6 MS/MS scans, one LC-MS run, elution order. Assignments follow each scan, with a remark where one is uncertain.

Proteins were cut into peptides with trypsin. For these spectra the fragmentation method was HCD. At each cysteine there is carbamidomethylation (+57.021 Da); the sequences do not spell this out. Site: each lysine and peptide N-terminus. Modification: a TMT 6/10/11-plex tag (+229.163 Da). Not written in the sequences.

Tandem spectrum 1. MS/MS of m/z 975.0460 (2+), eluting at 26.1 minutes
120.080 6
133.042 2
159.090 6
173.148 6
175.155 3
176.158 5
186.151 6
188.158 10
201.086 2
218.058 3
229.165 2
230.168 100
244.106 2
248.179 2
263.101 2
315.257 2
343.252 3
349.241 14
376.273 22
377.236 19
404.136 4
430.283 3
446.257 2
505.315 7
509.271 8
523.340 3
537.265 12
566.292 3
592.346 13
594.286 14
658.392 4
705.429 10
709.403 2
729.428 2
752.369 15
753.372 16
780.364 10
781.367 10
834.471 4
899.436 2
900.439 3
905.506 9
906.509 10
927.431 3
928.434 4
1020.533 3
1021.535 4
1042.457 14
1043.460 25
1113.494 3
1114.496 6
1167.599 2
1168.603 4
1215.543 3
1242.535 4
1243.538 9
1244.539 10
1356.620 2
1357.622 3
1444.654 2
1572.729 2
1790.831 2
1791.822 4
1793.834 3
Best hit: unidentified

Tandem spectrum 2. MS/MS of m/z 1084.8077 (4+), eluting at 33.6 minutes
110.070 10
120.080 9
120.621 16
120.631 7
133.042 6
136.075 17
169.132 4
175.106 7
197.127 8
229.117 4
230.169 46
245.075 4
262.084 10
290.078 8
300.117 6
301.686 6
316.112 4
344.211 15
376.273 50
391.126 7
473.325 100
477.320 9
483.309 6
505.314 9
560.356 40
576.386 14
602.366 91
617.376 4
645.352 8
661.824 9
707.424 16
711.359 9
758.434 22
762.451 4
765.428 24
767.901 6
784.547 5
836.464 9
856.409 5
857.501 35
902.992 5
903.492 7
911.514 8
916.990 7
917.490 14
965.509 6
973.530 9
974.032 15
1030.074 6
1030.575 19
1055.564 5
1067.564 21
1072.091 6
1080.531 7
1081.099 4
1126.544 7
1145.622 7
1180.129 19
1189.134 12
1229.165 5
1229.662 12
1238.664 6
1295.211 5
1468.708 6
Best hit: NPFGLVPVLENTQGHLITESVITCEYLDEAYPEK via the M+2 peak
Conf.: 65%
Other possibilities: NPFGLVPVLEN[+0.9840]TQGHLITESVITCEYLDEAYPEK via the M+1 peak (confidence 20%)
Either deamidation, or the instrument picked a heavier isotope.
Peak assignments (top candidate): 602.366 y3; 376.273 y1; 230.169 cleaved tag; 857.501 b6; 765.428 y4; 758.434 b5; 1180.129 b20-NH3++; 1030.575 b17++ isotope; 136.075 immonium Y; 974.032 b16++ isotope; 344.211 b1; 917.490 b15++ isotope; 1229.662 b21-NH3++; 262.084 int(TC); 110.070 immonium H; 505.314 y2; 836.464 y5; 973.530 b16++; 120.080 immonium F; 645.352 b4; 197.127 int(VP); 290.078 int(CE); 391.126 int(TCE); 1080.531 y7; 916.990 b15++; 1030.074 b17++; 133.042 immonium C(cam); 301.686 y3++; 1072.091 b18-NH3++; 965.509 y6; 1229.165 b21-H2O++; 229.117 int(LD); 316.112 int(DEA); 245.075 int(DE); 169.132 int(VP-CO)

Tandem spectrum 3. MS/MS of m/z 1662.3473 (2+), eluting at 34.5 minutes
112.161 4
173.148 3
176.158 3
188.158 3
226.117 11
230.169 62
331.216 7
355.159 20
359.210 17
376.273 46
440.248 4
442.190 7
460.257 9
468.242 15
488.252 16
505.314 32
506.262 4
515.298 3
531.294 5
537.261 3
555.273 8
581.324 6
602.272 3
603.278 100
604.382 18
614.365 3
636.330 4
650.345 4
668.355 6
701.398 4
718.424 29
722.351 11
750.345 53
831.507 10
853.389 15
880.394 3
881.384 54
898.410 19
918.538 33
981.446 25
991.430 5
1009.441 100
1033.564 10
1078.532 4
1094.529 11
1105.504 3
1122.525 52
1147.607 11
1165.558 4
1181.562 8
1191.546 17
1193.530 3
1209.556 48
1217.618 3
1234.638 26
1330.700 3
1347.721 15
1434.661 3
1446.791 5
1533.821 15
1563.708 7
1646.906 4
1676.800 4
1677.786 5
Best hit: EEDFMQLSPQELISVISNDSLNVEK via the M+1 peak
Conf.: 99%
Other possibilities: none
Peak assignments: 603.278 b3; 1009.441 b6; 230.169 cleaved tag; 881.384 b5; 750.345 b4; 1122.525 b7; 1209.556 b8; 376.273 y1; 918.538 y6; 505.314 y2; 718.424 y4; 1234.638 y9; 981.446 a6; 355.159 int(PQE); 604.382 y3; 1191.546 b8-H2O; 359.210 b1; 488.252 b2; 853.389 a5; 1533.821 y12; 1347.721 y10; 468.242 int(PQEL); 1094.529 a7; 226.117 int(PQ); 1147.607 y8; 722.351 a4; 831.507 y5; 1033.564 y7; 460.257 a2; 1181.562 a8; 1563.708 b11; 331.216 a1; 442.190 int(SPQE); 581.324 int(PQELI); 668.355 int(PQELIS); 1446.791 y11; 991.430 b6-H2O; 701.398 y4-NH3; 1676.800 b12; 1646.906 y13; 1434.661 b10; 1217.618 y9-NH3; 1330.700 y10-NH3; 1105.504 b7-NH3

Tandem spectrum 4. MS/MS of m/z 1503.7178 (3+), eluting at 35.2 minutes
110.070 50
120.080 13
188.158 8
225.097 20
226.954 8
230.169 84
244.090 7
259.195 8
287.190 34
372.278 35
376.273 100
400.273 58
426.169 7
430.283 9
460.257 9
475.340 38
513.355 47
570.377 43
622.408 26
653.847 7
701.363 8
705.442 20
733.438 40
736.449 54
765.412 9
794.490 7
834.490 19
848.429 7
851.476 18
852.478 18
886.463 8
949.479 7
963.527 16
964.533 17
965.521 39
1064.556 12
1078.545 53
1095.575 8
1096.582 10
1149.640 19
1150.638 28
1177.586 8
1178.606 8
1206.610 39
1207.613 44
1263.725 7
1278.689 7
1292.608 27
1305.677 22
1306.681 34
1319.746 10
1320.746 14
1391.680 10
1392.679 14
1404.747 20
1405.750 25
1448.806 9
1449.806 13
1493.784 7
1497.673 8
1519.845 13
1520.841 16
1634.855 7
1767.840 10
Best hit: GILGYTEDQVVSCDFNSNSHSSTFDAGAGIALNDNFVK via the M+1 peak
Conf.: 65%
Other possibilities: none
Peak assignments: 376.273 y1; 230.169 cleaved tag; 400.273 b2; 736.449 y4; 1078.545 b8; 110.070 immonium H; 513.355 b3; 1207.613 b9 isotope; 570.377 b4; 733.438 b5; 1206.610 b9; 965.521 y6; 475.340 y2; 372.278 a2; 1306.681 b10 isotope; 287.190 b1; 1150.638 y8 isotope; 622.408 y3; 1405.750 b11 isotope; 1305.677 b10; 705.442 a5; 1404.747 b11; 225.097 int(SH); 834.490 b6; 1149.640 y8; 852.478 y5 isotope; 851.476 y5; 964.533 b7 isotope; 963.527 b7; 1320.746 y10 isotope; 120.080 immonium F; 1319.746 y10; 259.195 a1; 244.090 int(DQ); 426.169 int(SNSH)

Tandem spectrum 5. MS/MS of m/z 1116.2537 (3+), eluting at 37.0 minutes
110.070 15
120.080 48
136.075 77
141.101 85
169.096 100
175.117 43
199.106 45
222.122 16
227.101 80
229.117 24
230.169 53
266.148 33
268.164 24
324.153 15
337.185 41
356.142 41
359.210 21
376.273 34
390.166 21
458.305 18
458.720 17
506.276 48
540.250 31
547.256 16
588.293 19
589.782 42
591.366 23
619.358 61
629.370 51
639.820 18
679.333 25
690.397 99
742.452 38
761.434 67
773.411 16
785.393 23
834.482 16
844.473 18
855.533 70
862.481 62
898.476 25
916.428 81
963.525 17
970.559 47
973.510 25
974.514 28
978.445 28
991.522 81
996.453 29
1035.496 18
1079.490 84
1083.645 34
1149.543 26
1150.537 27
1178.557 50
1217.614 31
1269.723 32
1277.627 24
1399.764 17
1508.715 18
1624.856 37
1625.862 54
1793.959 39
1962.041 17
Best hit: EFLAATEPEPAPAPAPEEWLDILGNGLLR via the M+1 peak
Conf.: 99%
Other possibilities: none
Peak assignments: 690.397 b4; 991.522 b7; 855.533 y8; 761.434 b5; 862.481 b6; 619.358 b3; 1625.862 y14 isotope; 230.169 cleaved tag; 629.370 y6; 506.276 b2; 120.080 immonium F; 970.559 y9; 175.117 y1; 356.142 int(EPE); 337.185 int(PAPA); 742.452 y7; 1624.856 y14; 1083.645 y10; 266.148 int(PAP); 1269.723 y11; 1217.614 b9; 974.514 b7-H2O isotope; 973.510 b7-H2O; 591.366 a3; 359.210 b1; 458.305 y4; 844.473 b6-H2O; 963.525 a7; 834.482 a6; 324.153 int(PEP)

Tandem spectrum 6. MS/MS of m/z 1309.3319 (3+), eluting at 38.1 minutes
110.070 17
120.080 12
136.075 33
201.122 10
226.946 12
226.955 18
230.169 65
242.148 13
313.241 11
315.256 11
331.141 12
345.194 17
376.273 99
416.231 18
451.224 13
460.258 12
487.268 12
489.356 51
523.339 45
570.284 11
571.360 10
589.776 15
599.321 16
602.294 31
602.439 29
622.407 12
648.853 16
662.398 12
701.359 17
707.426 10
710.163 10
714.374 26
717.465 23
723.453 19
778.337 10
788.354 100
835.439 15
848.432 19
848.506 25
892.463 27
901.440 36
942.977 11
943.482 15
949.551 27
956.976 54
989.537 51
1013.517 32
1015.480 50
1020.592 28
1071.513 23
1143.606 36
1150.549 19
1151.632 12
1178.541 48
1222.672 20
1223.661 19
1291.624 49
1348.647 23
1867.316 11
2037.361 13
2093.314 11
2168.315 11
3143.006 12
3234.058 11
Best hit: DAADADINYIGLDGNIGCLVNGAGLAMATMDIIK via the M+2 peak
Conf.: 95%
Other possibilities: none
Peak assignments: 788.354 b6; 376.273 y1; 230.169 cleaved tag; 489.356 y2; 1015.480 b8; 1291.624 b10; 1178.541 b9; 901.440 b7; 136.075 immonium Y; 602.294 b4; 602.439 y3; 1020.592 y7; 949.551 y6; 848.506 y5; 1348.647 b11; 717.465 y4; 1222.672 y9; 1150.549 a9; 416.231 b2; 345.194 b1; 242.148 int(AGL); 487.268 b3; 331.141 int(IGC); 1151.632 y8